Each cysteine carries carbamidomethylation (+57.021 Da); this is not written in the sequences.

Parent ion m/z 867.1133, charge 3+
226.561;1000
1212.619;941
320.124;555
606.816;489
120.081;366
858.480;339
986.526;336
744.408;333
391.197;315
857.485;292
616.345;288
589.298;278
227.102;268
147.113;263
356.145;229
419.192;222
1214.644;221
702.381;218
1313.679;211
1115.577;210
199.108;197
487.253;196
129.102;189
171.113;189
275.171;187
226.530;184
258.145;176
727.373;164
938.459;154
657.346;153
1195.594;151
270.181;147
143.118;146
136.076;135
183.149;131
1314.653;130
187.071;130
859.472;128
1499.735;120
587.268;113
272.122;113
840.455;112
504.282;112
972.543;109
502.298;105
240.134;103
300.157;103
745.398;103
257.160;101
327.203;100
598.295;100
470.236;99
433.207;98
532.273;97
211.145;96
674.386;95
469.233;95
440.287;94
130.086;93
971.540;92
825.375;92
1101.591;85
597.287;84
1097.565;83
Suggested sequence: FGDVIGIVGIEGETPEELQNNIQK (firm)
Theoretical neutral mass: 2598.3177 Da
Mass error: +0.1 ppm
Backbone bonds with an ion: 17 of 23
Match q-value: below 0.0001
Measured neutral mass: 2598.318 Da
Residues the ladder does not order: F1-D3, V8-G9, I10-E11, G12-E13, N21-I22
Fragment ions: 120.081 -> immonium F; 129.102 -> y1-18; 130.086 -> y1-17; 143.118 -> internal-IG-28; 147.113 -> y1; 171.113 -> internal-IG; 187.071 -> internal-EG; 199.108 -> internal-TP; 227.102 -> internal-PE; 257.160 -> y2-18; 258.145 -> y2-17; 270.181 -> internal-VIG; 272.122 -> internal-GDV; 275.171 -> y2; 300.157 -> y5-17^2+; 320.124 -> b3; 327.203 -> internal-GIVG; 356.145 -> internal-PEE; 391.197 -> a4; 419.192 -> b4; 469.233 -> internal-PEEL; 470.236 -> internal-LQNN; 502.298 -> y4; 504.282 -> a5; 532.273 -> b5; 589.298 -> b6; 597.287 -> internal-PEELQ; 598.295 -> y10-17^2+; 606.816 -> y10^2+; 616.345 -> y5; 657.346 -> y11^2+; 674.386 -> a7; 702.381 -> b7; 727.373 -> y6-17; 744.408 -> y6; 840.455 -> b9-18; 857.485 -> y7; 858.480 -> b9; 986.526 -> y8; 1097.565 -> y9-18; 1115.577 -> y9; 1195.594 -> y10-17; 1212.619 -> y10; 1313.679 -> y11; 1499.735 -> y13

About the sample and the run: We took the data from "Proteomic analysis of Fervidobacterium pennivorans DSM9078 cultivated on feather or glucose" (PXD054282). Sample from Fervidobacterium pennivorans DSM 9078. Recorded for this sample: strain: DSM 9078; genome: CP003260. Digestion of the proteins employed trypsin. Recorded on Orbitrap Exploris 480.